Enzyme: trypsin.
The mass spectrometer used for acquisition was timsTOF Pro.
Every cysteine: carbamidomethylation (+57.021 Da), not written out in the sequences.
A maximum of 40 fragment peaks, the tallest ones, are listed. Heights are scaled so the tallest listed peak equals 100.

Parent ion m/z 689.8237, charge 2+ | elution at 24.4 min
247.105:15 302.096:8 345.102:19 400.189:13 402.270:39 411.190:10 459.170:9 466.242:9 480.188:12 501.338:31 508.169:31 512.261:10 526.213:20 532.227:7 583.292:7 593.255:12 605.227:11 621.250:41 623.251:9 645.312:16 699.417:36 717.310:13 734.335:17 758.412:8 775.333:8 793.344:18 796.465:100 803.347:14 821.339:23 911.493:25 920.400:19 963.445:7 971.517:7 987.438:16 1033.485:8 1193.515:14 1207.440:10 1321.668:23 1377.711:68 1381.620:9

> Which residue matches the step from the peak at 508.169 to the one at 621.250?
Taking the difference yields 113.081, in agreement with leucine or isoleucine (L/I), residue mass 113.084.

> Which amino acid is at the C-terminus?
That is asparagine (N).

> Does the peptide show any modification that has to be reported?
Modifications to report: none.

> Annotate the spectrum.
621.250 = b5 | 508.169 = b4 | 345.102 = b3 | 734.335 = b6 | 645.312 = y6 | 247.105 = y2 | 400.189 = y4-NH3 | 717.310 = b6-NH3 | 593.255 = a5 | 1033.485 = b9 | 758.412 = y7 | 532.227 = y5

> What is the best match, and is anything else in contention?
NDDYLILDAVNN
Conf.: 0.99

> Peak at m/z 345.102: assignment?
The peak at m/z 345.102 is the ion b3, which here means the first 3 residues (NDD), charge 1+.